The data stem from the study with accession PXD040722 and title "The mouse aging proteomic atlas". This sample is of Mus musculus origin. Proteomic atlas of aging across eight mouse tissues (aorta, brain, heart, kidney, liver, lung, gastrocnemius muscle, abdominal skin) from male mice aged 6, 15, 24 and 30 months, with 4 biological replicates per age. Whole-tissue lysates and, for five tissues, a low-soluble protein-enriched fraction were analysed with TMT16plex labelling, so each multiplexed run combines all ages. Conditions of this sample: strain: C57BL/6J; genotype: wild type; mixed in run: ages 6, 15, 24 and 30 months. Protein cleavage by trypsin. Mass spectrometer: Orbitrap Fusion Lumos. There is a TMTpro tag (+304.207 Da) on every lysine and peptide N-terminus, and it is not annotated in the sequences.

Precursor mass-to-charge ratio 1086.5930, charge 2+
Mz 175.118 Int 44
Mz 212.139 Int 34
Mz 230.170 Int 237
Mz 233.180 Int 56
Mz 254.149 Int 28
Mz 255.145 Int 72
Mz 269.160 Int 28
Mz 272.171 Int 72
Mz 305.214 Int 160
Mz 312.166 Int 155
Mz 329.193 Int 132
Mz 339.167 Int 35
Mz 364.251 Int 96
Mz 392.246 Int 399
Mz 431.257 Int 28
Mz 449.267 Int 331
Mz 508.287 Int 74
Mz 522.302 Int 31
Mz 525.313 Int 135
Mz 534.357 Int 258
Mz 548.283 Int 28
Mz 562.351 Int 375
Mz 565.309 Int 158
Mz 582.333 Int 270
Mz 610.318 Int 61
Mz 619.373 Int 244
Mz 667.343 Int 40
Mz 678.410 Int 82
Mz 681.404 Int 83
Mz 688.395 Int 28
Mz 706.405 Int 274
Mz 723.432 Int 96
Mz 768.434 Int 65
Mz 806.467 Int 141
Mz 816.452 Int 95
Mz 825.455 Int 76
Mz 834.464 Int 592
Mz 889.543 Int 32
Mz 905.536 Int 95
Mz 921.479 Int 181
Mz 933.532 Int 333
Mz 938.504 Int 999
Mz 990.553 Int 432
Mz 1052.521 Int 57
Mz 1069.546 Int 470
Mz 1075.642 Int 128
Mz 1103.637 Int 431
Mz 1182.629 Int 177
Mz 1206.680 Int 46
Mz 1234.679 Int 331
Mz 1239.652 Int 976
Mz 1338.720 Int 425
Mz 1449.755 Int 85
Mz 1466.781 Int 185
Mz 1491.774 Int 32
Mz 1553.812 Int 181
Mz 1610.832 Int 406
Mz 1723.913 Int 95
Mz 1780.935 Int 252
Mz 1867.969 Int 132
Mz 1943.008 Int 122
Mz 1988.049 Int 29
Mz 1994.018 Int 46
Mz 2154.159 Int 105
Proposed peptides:
* SGLGSQVGLMP(ox)GSVGPVGPR (0.99)
Formula: C87[13C]7H159N25[15N]2O29S | Precursor error: +1.0 ppm | Matched intensity: 91% | Cleavages seen: 18 of 19 | From protein: Collagen alpha-2(V) chain (Col5a2, Q3U962) | Protein's organism: Mus musculus | Residues whose order the peaks leave open: P16-V17
Matched peaks:
m/z 175.12: y1
m/z 254.15: int. VGP
m/z 255.15: y2-NH3
m/z 272.17: y2
m/z 305.21: whole tag
m/z 312.17: y3-NH3
m/z 329.19: y3
m/z 364.25: a1
m/z 392.25: b1
m/z 431.26: b2-H2O
m/z 449.27: b2
m/z 508.29: y5-NH3
m/z 525.31: y5
m/z 534.36: a3
m/z 562.35: b3
m/z 565.31: y6-NH3
m/z 582.33: y6
m/z 619.37: b4
m/z 678.41: a5
m/z 681.40: y7
m/z 688.40: b5-H2O
m/z 706.41: b5
m/z 768.43: y8
m/z 806.47: a6
m/z 816.45: b6-H2O
m/z 825.46: y9
m/z 834.46: b6
m/z 905.54: a7
m/z 921.48: y10-NH3
m/z 933.53: b7
m/z 938.50: y10
m/z 990.55: b8
m/z 1052.52: y11-NH3
m/z 1069.55: y11
m/z 1075.64: a9
m/z 1103.64: b9
m/z 1182.63: y12
m/z 1206.68: a10
m/z 1234.68: b10
m/z 1239.65: y13
m/z 1338.72: y14
m/z 1449.76: y15-NH3
m/z 1466.78: y15
m/z 1491.77: b13
m/z 1553.81: y16
m/z 1610.83: y17
m/z 1723.91: y18
m/z 1780.94: y19